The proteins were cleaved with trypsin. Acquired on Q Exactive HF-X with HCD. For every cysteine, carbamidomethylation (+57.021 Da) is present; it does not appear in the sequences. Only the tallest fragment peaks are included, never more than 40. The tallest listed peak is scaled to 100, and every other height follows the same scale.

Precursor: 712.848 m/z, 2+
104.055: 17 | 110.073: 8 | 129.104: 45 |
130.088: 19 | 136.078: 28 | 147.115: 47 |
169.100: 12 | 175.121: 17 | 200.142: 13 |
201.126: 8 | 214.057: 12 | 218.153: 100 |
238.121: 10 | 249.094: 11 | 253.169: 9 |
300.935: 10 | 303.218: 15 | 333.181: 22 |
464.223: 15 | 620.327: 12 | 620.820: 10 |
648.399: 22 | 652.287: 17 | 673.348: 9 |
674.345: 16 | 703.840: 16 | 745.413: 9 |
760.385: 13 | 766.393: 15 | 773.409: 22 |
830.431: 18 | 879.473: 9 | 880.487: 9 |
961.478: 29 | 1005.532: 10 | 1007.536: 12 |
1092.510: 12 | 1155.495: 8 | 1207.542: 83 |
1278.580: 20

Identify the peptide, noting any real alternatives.
LRDMTGVGMMDAK, very high

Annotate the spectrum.
m/z 104.055: immonium M
m/z 129.104: y1-18
m/z 130.088: y1-17
m/z 147.115: y1
m/z 200.142: y2-18
m/z 201.126: y2-17
m/z 218.153: y2
m/z 253.169: b2-17
m/z 333.181: y3
m/z 464.223: y4
m/z 652.287: y6
m/z 703.840: parent-18^2+
m/z 745.413: a7
m/z 773.409: b7
m/z 830.431: b8
m/z 961.478: b9
m/z 1092.510: b10
m/z 1155.495: y11
m/z 1207.542: b11
m/z 1278.580: b12

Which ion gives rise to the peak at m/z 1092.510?
The ion b10 accounts for m/z 1092.510: the first 10 residues (LRDMTGVGMM), charge 1+.

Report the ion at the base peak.
That peak, m/z 218.153, is y2: the last 2 residues (AK), charge 1+.